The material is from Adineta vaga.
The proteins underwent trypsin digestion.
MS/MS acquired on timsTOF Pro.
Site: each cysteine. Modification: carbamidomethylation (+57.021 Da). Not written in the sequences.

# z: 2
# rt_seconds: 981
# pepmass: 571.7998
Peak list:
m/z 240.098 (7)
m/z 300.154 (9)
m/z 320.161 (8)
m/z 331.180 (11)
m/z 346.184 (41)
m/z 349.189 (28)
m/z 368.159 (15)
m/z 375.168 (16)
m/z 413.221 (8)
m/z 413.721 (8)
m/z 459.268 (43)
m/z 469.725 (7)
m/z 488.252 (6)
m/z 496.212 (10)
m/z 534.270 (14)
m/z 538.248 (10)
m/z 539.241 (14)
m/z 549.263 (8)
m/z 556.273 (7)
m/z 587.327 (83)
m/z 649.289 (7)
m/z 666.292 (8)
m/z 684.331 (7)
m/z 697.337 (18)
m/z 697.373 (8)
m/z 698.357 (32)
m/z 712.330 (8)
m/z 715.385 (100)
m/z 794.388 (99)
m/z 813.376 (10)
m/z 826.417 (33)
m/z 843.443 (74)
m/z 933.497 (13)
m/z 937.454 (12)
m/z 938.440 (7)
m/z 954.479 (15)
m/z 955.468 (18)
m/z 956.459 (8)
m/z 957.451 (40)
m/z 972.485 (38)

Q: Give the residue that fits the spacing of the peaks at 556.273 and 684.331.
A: The residue mass of glutamine (Q) is 128.059, which matches the gap of 128.058.

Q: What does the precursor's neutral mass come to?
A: 1141.585 Da, obtained as 2 × (m/z − 1.00728).

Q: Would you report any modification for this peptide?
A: No reportable modification.

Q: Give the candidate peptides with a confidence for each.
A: GLEQQQLGNR
Certainty: confident

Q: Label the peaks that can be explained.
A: 346.18: y3; 459.27: y4; 587.33: y5; 715.39: y6; 843.44: y7; 972.49: y8; 300.15: b3; 556.27: b5; 684.33: b6; 698.36: y6-NH3; 826.42: y7-NH3; 954.48: y8-H2O; 955.47: y8-NH3; 539.24: b5-NH3

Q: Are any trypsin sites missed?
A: Zero missed sites.

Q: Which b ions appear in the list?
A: b3, b5 and b6.

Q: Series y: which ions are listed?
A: y3, y4, y5, y6, y7 and y8.